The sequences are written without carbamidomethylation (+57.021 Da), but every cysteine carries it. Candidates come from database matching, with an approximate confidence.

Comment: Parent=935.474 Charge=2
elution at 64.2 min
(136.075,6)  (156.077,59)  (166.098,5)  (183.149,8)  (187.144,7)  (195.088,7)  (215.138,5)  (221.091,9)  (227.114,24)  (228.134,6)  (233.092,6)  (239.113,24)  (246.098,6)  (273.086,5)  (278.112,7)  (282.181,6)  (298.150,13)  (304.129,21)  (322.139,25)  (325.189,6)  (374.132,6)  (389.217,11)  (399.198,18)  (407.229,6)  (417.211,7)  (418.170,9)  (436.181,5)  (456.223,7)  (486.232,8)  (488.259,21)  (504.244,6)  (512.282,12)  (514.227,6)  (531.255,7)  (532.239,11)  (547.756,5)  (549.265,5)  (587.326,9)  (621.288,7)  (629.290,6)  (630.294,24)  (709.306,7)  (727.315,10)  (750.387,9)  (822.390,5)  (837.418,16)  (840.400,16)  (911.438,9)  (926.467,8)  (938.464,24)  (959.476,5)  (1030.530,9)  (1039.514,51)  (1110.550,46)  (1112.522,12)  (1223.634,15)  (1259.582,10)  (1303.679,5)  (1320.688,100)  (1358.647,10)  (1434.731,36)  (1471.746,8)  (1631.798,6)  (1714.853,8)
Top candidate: HTCGGTLIASNFVLTAAH
Estimated confidence: 99%
Lower-ranked matches: -
Elemental formula: C81H128N24O25S | Calculated monoisotopic mass: 1868.9203 Da | Share of listed intensity explained: 35% | Bond coverage: 11 of 17 | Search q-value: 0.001 | Neutral mass: 1868.933 Da | Cleavage: one end was not made by the enzyme | Stretches of unproven order: H1-T2, C3-L7, S10-N11
Labelled peaks:
(136.075,6) [?]  (156.077,59) [y1]  (166.098,5) [?]  (183.149,8) [?]  (187.144,7) [?]  (195.088,7) [?]  (215.138,5) [?]  (221.091,9) [?]  (227.114,24) [y2]  (228.134,6) [?]  (233.092,6) [?]  (239.113,24) [b2]  (246.098,6) [?]  (273.086,5) [?]  (278.112,7) [?]  (282.181,6) [?]  (298.150,13) [y3]  (304.129,21) [?]  (322.139,25) [?]  (325.189,6) [?]  (374.132,6) [?]  (389.217,11) [?]  (399.198,18) [y4]  (407.229,6) [?]  (417.211,7) [?]  (418.170,9) [?]  (436.181,5) [?]  (456.223,7) [b9^2]  (486.232,8) [?]  (488.259,21) [?]  (504.244,6) [?]  (512.282,12) [y5]  (514.227,6) [?]  (531.255,7) [?]  (532.239,11) [?]  (547.756,5) [b11-H2O^2]  (549.265,5) [?]  (587.326,9) [?]  (621.288,7) [b12-H2O^2]  (629.290,6) [?]  (630.294,24) [b12^2]  (709.306,7) [b7-H2O]  (727.315,10) [b7]  (750.387,9) [?]  (822.390,5) [b8-H2O]  (837.418,16) [?]  (840.400,16) [b8]  (911.438,9) [b9]  (926.467,8) [parent-H2O^2]  (938.464,24) [?]  (959.476,5) [?]  (1030.530,9) [y10]  (1039.514,51) [?]  (1110.550,46) [?]  (1112.522,12) [b11]  (1223.634,15) [?]  (1259.582,10) [b12]  (1303.679,5) [?]  (1320.688,100) [?]  (1358.647,10) [b13]  (1434.731,36) [?]  (1471.746,8) [b14]  (1631.798,6) [?]  (1714.853,8) [b17]

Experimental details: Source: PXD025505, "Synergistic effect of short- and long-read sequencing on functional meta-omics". The study compares short-read, long-read and hybrid metagenomic assemblies for gene and protein prediction. For one human fecal sample from a healthy volunteer, metatranscriptomic and metaproteomic data were used to check the metagenome-based protein predictions. The single metaproteomic run is searched against the predicted protein databases. Experimental condition: organism: human gut metagenome; material: feces; clinical group: healthy; extract: protein fraction from sequential DNA/RNA/protein extraction, in-gel tryptic digest. enzyme=trypsin. Which instrument? Q Exactive HF.